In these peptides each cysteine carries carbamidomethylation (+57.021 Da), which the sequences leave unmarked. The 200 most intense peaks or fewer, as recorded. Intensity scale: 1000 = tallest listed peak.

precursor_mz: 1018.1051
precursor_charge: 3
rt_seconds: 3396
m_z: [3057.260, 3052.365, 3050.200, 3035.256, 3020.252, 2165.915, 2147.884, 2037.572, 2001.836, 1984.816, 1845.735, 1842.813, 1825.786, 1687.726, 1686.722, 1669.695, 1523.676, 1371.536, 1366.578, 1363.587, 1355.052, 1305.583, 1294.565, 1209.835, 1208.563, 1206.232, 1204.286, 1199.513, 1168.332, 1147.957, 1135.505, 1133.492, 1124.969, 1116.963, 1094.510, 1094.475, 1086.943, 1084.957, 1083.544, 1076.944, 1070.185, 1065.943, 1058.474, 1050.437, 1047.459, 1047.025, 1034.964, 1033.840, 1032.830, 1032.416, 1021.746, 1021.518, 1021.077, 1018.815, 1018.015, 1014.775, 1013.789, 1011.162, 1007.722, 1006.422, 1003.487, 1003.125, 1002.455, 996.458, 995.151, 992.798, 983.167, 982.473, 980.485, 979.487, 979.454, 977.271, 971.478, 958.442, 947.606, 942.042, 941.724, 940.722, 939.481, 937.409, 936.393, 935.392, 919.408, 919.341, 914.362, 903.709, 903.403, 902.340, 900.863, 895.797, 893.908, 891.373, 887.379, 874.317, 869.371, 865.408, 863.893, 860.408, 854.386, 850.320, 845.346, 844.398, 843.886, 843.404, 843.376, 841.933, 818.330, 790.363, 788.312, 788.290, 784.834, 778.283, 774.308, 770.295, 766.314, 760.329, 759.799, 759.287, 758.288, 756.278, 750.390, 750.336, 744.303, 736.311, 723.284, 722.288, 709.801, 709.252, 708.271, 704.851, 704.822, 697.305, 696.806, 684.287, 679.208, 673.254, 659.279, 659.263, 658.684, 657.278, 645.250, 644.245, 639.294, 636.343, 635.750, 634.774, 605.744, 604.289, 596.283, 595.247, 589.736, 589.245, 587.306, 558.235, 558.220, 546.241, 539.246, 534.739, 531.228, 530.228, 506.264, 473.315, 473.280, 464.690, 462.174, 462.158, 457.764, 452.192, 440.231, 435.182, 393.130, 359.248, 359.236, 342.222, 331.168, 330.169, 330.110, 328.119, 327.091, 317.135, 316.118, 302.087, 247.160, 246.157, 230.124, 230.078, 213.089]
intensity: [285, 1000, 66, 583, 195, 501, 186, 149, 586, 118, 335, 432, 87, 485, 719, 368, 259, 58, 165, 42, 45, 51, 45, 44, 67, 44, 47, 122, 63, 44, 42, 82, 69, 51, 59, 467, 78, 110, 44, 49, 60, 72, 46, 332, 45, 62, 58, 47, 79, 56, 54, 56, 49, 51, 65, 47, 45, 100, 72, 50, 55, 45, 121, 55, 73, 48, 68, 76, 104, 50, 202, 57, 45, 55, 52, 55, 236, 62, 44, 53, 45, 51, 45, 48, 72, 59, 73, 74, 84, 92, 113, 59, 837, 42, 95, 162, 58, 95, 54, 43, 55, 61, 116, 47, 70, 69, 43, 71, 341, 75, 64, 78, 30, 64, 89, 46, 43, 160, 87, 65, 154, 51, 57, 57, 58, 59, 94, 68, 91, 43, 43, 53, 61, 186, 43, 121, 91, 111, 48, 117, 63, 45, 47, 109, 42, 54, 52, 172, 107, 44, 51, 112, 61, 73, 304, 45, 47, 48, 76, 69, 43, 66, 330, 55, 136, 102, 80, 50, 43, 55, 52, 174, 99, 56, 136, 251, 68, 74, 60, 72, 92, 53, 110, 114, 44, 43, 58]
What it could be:
1. TLDPDDM[+15.9949]VYCGVYDNALDNDNYNLAR (confidence 0.90)
Mods: oxidation on M7 | Elemental formula: C128H190N34O49S2 | Calculated mass: 3051.2862 Da | Precursor error: +2.4 ppm | Share of listed intensity explained: 12% | Backbone bonds with an ion: 11 of 25
Assignments:
246.157  y2
359.236  y3
473.280  y4
636.343  y5
750.390  y6
865.408  y7
979.454  y8
1094.475  y9
604.289  y10++
330.169  b3
657.278  b6
1845.735  b16

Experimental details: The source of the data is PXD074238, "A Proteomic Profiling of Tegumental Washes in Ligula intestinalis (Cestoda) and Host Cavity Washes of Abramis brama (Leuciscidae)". The sample: extract: PBS wash with protease inhibitors. Digested with trypsin. Data acquired on timsTOF Pro.